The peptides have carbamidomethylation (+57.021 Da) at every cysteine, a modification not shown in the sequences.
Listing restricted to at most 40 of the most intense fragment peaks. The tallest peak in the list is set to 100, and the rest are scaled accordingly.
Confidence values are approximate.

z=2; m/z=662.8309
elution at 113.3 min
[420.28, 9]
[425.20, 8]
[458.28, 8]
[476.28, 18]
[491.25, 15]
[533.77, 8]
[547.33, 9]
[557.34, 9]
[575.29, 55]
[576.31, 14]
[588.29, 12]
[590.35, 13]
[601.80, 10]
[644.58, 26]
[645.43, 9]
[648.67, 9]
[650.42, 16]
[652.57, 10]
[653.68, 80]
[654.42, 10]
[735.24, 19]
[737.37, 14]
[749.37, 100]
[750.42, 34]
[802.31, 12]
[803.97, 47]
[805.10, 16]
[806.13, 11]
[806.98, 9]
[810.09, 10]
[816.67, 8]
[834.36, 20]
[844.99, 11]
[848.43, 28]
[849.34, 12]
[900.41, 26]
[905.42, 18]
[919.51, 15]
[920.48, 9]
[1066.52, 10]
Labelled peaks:
  420.28 y4
  491.25 y5 +A
  590.35 y6 +V
  737.37 y7 +F
  900.41 y8 +Y
  425.20 b4
  588.29 b5 +Y
  735.24 b6 +F
  834.36 b7 +V
  905.42 b8 +A
  1066.52 y10-H2O
  533.77 y10-H2O 2+
  653.68 precursor-H2O 2+
Best match: (pyro)-QEAIYFVAGTSR
Reliability: 90%
Formula: C60H89N15O19
Monoisotopic mass: 1323.6459 Da
Precursor mass error: +1.0 ppm
Intensity explained: 32%
Backbone bonds with an ion: 5 of 11
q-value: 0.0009
Order not shown by the fragments: Q1-I4, G9-R12

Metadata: This sample is of Magallana gigas origin. Experimental condition: material: gill mitochondria; extract: phosphoprotein-enriched mitochondrial proteins. Proteolysis was carried out with trypsin. Frag. method: CID. Fragments were measured at unit resolution, so match them within 0.5 m/z.